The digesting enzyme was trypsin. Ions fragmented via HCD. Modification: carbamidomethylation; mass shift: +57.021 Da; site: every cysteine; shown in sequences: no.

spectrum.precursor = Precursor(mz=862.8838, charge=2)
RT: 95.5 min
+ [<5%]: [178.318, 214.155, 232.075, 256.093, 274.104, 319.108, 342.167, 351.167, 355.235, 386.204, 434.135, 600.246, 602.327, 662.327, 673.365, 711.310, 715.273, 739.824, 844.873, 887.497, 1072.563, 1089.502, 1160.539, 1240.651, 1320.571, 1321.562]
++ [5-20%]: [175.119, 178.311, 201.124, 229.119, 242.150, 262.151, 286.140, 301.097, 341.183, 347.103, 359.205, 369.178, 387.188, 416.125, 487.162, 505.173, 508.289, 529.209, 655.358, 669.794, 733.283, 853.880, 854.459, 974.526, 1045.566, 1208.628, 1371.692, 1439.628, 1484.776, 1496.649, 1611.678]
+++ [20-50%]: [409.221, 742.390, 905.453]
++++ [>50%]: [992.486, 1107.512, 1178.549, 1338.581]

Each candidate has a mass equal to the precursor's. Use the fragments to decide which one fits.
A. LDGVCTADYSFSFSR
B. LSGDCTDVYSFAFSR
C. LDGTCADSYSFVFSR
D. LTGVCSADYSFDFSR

Option C. Per candidate, the matched b and y ions number 8 for A, 5 for B, 19 for C and 4 for D.

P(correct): 99%
Labelled peaks: 175.119 y1; 201.124 a2; 229.119 b2; 232.075 CA internal; 256.093 DGT-H2O internal; 262.151 y2; 274.104 DGT internal; 286.140 b3; 301.097 GTC-H2O internal; 319.108 GTC internal; 347.103 CAD internal; 369.178 b4-H2O; 387.188 b4; 409.221 y3; 434.135 DGTC internal; 508.289 y4; 529.209 b5-H2O; 600.246 b6-H2O; 655.358 y5; 669.794 y11 2+; 711.310 y12-H2O 2+; 715.273 b7-H2O; 733.283 b7; 739.824 y13-H2O 2+; 742.390 y6; 853.880 p-H2O 2+; 905.453 y7; 992.486 y8; 1089.502 y9-H2O; 1107.512 y9; 1160.539 y10-H2O; 1178.549 y10; 1320.571 y11-H2O; 1321.562 y11-NH3; 1338.581 y11; 1439.628 y12; 1496.649 y13; 1611.678 y14